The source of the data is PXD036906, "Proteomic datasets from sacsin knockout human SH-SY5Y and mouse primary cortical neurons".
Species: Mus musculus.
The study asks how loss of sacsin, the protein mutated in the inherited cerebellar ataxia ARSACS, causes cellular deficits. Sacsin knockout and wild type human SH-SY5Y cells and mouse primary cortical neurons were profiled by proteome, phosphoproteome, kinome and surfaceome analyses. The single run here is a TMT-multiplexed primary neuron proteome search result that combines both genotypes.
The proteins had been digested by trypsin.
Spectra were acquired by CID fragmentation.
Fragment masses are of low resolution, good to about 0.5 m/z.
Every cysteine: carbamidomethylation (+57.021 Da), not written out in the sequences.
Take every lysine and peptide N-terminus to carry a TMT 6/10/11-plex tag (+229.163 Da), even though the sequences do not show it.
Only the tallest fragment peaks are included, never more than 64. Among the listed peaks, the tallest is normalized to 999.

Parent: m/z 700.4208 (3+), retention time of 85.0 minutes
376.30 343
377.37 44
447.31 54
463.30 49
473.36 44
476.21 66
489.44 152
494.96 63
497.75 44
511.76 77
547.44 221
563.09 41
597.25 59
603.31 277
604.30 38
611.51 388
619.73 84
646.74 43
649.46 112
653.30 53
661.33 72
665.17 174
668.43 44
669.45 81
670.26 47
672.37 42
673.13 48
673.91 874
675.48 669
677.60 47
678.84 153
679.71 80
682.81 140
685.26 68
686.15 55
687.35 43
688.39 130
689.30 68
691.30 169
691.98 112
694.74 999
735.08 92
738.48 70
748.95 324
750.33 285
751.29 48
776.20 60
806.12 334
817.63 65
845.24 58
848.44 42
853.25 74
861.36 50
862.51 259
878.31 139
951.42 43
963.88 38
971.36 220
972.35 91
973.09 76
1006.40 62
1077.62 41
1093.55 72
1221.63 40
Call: ARPGVLQAAQQFNIK [0.99]
Modifications: only the fixed ones; Formula: C89[13C]8H161N25[15N]2O24; Theoretical neutral mass: 2098.2417 Da; Precursor mass error: -0.5 ppm; Bonds covered: 8 of 14; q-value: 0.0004; Protein: Synaptotagmin-13 (Syt13, Q9EQT6); Taxon: Mus musculus; Neutral mass: 2098.241 Da
Matched peaks: 376.30 [y1+], 489.44 [y2+], 603.31 [y3+], 750.33 [y4+], 878.31 [y5+], 1077.62 [y7+], 951.42 [b7+], 511.76 [b8++], 1093.55 [b9+], 547.44 [b9++], 1221.63 [b10+], 675.48 [b11++], 748.95 [b12++], 806.12 [b13++], 862.51 [b14++], 611.51 [b10++ or b4+], 694.74 [p-H2O+++], 377.37 [y1+ isotope], 604.30 [y3+ isotope], 751.29 [y4+ isotope]